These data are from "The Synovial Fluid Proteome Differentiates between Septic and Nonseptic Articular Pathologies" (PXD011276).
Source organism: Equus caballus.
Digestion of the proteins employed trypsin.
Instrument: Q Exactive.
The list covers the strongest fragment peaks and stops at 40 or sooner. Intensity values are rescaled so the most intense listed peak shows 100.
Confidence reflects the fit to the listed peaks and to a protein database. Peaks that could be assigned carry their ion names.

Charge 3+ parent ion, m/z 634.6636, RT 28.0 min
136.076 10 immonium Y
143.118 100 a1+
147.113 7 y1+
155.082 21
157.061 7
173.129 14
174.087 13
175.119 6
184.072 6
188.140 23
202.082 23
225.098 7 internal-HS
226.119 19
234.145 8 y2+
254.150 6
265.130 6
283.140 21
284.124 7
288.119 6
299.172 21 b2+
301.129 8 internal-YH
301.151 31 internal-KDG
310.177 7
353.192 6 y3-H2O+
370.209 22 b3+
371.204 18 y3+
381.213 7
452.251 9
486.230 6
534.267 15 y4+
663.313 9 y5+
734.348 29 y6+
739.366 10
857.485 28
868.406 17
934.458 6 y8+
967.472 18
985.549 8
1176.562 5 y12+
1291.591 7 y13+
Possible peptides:
#1 [Carbamidomethyl]-LQALKDGGGASLAEYHSK	75%
#2 something else	25%
Precursor neutral mass: 1900.969 Da